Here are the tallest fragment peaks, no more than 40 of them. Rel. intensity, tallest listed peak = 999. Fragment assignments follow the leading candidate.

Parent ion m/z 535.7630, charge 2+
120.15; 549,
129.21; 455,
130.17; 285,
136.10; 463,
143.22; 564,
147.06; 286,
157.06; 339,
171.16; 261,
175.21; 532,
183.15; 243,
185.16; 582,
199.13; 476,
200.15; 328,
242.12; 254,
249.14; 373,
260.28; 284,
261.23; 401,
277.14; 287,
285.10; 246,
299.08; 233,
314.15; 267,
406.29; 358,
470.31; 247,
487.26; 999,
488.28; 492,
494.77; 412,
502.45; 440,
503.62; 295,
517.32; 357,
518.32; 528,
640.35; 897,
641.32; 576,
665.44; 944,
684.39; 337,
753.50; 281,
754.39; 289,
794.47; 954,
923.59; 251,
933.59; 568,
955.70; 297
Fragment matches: a1 at 120.15, imm. Y at 136.10, y1 at 175.21, a2 at 249.14, b2 at 277.14, b3 at 406.29, y4 at 502.45, y5 at 665.44, y6 at 794.47, y7 at 923.59
Likeliest peptide: M[+15.9949]EEYTLLR
Chance of being right: 0.99
Mods: oxidation on M1
Formula: C46H75N11O16S
Mass error: +0.0 ppm
Matched intensity: 30%
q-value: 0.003
Observed mass: 1069.511 Da
Stretches of unproven order: T5-L7

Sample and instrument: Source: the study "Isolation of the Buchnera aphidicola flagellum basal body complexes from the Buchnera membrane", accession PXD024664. Sample: Buchnera aphidicola str. APS (Acyrthosiphon pisum). Tests a procedure to isolate flagellum basal body complexes from the membrane of the aphid endosymbiont Buchnera aphidicola. Samples were taken at five successive purification steps (lysate, pH 10, first spin, third spin, final pellet) and analysed by proteomics to follow the enrichment of flagellum-related proteins. Experimental condition: strain: APS (symbiont of Acyrthosiphon pisum); material: Buchnera cells isolated from pea aphids; host: Acyrthosiphon pisum line LSR1, 4th instar. The peptides come from proteins digested with trypsin. Mass spectrometer: Orbitrap Fusion. Low-resolution MS/MS; allow 0.5 m/z on fragment masses.